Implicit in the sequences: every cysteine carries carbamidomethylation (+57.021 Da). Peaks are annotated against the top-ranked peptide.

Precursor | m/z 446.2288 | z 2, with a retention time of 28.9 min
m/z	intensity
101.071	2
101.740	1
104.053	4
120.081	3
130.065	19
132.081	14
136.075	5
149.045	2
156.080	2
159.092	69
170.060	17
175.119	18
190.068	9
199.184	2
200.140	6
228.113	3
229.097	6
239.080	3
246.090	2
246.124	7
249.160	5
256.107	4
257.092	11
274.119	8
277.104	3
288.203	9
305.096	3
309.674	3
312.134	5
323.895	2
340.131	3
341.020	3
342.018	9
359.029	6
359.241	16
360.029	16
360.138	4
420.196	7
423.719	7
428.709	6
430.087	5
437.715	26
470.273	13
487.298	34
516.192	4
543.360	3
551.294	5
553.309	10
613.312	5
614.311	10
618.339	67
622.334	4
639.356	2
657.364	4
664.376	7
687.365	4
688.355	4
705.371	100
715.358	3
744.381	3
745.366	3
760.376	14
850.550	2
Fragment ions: 175.119: y1 +R, 288.203: y2 +L, 359.241: y3 +A, 487.298: y4 +Q, 618.339: y5 +M, 309.674: y5^2, 705.371: y6 +S, 274.119: b2 +WS, 470.273: y4-NH3, 687.365: y6-H2O, 256.107: b2-H2O, 516.192: b4-NH3, 246.124: a2, 437.715: precursor-NH3^2, 101.071: imm Q, 104.053: imm M, 159.092: imm W
Match: WSMQALR, 0.99
PTMs: none
Chemical formula: C39H62N12O10S
Error: -0.2 ppm
Residues the ladder does not order: none

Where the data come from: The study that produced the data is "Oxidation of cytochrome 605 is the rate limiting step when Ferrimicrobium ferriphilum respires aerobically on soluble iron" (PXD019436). Origin (species): Ferrimicrobium acidiphilum DSM 19497. Experimental condition: strain: DSM 19497; material: cells. The proteins were cleaved with trypsin. Run on Orbitrap Fusion, fragmented with HCD.